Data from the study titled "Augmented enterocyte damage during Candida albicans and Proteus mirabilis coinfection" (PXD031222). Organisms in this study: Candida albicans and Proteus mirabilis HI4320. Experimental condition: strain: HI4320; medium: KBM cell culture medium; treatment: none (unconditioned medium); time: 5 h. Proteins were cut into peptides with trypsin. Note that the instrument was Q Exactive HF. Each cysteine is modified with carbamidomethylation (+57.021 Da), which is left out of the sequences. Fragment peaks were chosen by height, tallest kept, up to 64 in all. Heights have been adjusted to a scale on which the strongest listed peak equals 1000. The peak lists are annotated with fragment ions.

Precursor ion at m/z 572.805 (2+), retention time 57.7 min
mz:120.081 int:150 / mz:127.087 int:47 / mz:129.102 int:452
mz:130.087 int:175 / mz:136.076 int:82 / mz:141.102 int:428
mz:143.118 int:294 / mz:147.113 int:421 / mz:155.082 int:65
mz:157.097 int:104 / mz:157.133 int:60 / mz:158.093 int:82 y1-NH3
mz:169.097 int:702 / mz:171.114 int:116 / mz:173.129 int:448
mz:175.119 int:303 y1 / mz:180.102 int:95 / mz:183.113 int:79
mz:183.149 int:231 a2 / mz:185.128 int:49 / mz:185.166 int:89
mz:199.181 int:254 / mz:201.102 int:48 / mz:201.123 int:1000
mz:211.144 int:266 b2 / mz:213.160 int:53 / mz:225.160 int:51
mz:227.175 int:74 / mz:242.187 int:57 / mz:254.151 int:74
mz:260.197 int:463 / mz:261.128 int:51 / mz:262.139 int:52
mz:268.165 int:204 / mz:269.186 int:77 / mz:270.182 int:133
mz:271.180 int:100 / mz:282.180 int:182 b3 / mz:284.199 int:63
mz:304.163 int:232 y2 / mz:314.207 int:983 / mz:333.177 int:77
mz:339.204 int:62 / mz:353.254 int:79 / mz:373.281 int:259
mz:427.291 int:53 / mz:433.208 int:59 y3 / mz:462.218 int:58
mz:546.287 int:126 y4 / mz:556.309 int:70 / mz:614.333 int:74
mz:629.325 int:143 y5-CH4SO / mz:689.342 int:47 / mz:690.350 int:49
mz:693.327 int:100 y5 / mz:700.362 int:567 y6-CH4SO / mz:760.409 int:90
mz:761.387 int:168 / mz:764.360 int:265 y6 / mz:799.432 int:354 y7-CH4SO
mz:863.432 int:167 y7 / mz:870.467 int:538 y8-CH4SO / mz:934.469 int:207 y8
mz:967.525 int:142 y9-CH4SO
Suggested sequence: LPAVAM[Oxidation]LEER - 99%
Modifications: oxidation on M6 | Matched intensity: 31% | Cleavages seen: 8 of 9 | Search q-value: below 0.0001 | Precursor neutral mass: 1143.595 Da